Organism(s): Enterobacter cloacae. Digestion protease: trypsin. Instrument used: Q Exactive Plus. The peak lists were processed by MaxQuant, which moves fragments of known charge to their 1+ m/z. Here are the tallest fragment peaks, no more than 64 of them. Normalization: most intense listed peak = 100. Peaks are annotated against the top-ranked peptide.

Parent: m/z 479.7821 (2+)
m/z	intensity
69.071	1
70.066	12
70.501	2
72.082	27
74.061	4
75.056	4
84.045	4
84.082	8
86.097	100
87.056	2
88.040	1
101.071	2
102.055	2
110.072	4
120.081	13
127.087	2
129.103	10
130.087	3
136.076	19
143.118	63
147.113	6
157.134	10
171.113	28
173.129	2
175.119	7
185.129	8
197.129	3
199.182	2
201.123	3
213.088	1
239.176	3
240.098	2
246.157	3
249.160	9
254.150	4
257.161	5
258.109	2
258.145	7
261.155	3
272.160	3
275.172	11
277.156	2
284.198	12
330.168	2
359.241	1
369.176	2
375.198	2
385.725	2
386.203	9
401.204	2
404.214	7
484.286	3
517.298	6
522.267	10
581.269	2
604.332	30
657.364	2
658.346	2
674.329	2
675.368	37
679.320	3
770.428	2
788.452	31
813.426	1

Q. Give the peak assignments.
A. y1 +K = 147.113; y2 +Q = 275.172; y3 +E = 404.214; y4 +I = 517.298; y5 +S = 604.332; y6 +A = 675.368; y7 +L = 788.452; b2 +GI = 171.113; b3 +L = 284.198; y1-H2O = 129.103; y1-NH3 = 130.087; y2-H2O = 257.161; y2-NH3 = 258.145; y3-H2O = 386.203; y6-H2O = 657.364; y6-NH3 = 658.346; y7-H2O++ = 385.725; a2 = 143.118; int. LA-CO = 157.134; int. SI-CO = 173.129; int. LA = 185.129; int. SI = 201.123; int. EQ-H2O = 240.098; int. LAS-H2O = 254.150; int. EQ = 258.109; int. LAS = 272.160; int. SIE = 330.168; int. ASIE = 401.204; immonium E-H2O = 84.045; immonium K-NH3 = 84.082; immonium L/I = 86.097; immonium Q = 101.071; immonium E = 102.055

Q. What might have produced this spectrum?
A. GILASIEQK [very strong, 99%]

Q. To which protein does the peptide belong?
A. tRNA (cytidine/uridine-2'-O-)-methyltransferase TrmJ (trmJ_1, A0ABD0BTC3), residues 252 to 260; the same sequence is also encoded elsewhere (other genes: 1).